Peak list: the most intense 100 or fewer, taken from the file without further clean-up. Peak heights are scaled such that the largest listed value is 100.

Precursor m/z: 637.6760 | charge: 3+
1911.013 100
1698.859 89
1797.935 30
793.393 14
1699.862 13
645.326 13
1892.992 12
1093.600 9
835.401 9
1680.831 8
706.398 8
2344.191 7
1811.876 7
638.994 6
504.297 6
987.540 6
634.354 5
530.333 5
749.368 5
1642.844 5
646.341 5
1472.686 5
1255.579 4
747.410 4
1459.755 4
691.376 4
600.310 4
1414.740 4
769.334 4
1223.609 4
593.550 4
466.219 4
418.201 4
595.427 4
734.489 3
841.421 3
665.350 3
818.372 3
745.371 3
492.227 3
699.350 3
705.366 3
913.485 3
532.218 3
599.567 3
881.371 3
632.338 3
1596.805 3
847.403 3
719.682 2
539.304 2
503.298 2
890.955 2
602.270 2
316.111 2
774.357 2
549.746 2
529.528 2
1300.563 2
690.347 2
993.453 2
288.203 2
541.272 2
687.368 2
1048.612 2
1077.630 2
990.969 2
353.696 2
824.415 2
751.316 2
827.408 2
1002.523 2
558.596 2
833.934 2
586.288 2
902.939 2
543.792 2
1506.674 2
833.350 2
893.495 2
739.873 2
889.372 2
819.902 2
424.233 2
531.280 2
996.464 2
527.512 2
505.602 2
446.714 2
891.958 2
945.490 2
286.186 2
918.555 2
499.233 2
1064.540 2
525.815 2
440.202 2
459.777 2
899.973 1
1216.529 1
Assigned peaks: y3 at 418.201, b8(2+) at 459.777, b9(2+) at 503.298, y4 at 531.280, b5 at 595.427, y5 at 645.326, b13(2+) at 747.410, y13(2+) at 793.393, y6-NH3 at 818.372, y6 at 835.401, y14-NH3(2+) at 841.421, y15-NH3(2+) at 890.955, b8 at 918.555, y8 at 993.453, y12 at 1472.686, y14-H2O at 1680.831, y14 at 1698.859, y14 iso1 at 1699.862, y15 at 1797.935, precursor at 1911.013
Match: LVLIRHGESAW(kyn)NLENR - fairly high, 90%
Modifications: oxidation to kynurenine on W11 | Chemical formula: C83H135N27O25 | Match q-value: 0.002 | From protein: Phosphoglycerate mutase 1 (PGAM1, P18669) | Order not shown by the fragments: H6-E8, E14-R16

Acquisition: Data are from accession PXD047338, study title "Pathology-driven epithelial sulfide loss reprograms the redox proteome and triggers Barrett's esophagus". Organism(s): Homo sapiens. Experimental condition: material: esophageal biopsy. Peptides were generated by digestion with trypsin. Recorded on timsTOF Pro 2.